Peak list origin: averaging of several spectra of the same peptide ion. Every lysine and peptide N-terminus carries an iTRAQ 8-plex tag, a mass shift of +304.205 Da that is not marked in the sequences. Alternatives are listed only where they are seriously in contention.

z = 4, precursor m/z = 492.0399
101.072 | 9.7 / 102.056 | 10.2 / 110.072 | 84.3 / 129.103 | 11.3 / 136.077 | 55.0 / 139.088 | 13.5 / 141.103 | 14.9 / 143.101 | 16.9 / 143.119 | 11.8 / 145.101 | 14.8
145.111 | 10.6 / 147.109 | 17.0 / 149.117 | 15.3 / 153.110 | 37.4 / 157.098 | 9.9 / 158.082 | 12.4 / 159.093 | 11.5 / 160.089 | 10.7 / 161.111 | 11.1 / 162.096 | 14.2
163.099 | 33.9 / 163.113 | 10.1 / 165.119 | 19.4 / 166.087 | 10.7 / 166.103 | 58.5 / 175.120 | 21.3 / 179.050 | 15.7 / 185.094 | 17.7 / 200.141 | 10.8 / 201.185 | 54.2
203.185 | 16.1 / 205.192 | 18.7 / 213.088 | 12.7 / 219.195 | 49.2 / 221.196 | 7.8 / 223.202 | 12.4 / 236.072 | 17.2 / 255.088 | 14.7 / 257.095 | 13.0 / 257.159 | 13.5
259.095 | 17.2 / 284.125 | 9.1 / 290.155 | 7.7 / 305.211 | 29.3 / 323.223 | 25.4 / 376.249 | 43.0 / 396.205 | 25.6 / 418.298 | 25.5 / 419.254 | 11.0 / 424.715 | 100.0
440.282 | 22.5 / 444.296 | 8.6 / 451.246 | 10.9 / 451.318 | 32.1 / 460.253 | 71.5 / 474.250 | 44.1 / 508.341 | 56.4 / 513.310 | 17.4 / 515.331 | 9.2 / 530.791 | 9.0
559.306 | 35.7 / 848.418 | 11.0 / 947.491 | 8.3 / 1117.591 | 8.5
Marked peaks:
451.32: y1
508.34: y2
376.25: b1
513.31: b2
257.16: b2++
396.21: b4++
848.42: b5
424.72: b5++
947.49: b6
474.25: b6++
530.79: b7++
1117.59: b8
559.31: b8++
110.07: H immonium
136.08: Y immonium
305.21: whole tag
Rank 1: AHYDGVLGINIGK (prob. 0.99)
Molecular formula: C75[13C]14H145N23[15N]2O24
Residues whose order the peaks leave open: Y3-D4, I9-I11

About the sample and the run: The sample derives from Escherichia coli. Fragmentation by HCD.